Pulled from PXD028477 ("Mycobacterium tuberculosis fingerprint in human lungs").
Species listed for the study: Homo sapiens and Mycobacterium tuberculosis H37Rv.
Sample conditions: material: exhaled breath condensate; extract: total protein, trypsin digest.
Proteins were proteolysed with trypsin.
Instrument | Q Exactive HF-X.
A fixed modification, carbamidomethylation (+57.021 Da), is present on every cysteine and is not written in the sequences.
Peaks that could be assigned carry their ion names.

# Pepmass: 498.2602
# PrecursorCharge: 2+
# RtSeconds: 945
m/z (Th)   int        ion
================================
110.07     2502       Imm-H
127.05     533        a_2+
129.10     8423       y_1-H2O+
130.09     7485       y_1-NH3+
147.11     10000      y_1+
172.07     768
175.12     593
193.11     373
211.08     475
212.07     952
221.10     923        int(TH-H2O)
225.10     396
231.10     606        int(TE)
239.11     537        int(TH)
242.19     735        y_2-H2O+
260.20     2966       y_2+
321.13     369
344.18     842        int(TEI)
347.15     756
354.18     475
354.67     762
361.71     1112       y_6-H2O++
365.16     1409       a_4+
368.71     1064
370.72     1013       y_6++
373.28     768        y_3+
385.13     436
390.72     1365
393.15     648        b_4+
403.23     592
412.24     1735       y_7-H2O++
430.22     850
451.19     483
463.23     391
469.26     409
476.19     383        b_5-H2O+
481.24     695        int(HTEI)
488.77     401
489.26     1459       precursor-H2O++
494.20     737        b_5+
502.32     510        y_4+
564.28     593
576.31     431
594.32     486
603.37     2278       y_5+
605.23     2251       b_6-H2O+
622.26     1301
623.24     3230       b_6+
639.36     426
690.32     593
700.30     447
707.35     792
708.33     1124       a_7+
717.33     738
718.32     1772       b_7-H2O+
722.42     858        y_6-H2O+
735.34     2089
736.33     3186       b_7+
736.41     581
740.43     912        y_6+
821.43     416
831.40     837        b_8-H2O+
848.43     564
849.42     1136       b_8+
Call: GN[Ammonia-loss]THTEILK
Chance of being right: 60%
Precursor neutral mass: 994.506 Da